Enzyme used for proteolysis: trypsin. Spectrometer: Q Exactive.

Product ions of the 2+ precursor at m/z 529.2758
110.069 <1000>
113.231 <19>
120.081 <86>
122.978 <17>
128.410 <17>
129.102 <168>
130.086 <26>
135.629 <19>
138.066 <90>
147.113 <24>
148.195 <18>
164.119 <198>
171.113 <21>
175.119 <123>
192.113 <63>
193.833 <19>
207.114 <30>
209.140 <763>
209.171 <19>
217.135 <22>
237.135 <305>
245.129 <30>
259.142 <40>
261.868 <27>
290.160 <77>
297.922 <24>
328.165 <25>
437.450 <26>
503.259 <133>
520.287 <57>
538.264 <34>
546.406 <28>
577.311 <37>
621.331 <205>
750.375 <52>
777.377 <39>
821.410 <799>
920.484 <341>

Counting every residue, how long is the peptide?
Its length is 9 residues.

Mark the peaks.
[(175.119, "y1"), (520.287, "y4"), (621.331, "y5"), (750.375, "y6"), (821.410, "y7"), (920.484, "y8"), (237.135, "b2"), (538.264, "b5"), (259.142, "y2-NH3"), (503.259, "y4-NH3"), (290.160, "b3-H2O"), (209.140, "a2"), (171.113, "int VA"), (217.135, "int PF-CO"), (245.129, "int PF"), (110.069, "imm H"), (120.081, "imm F")]

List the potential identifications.
HVAETPFTR
ID confidence: very strong
Lower-ranked matches: none

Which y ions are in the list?
y1, y4, y5, y6, y7 and y8.

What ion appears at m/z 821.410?
Identity of m/z 821.410: y7 - the last 7 residues (AETPFTR), charge 1+.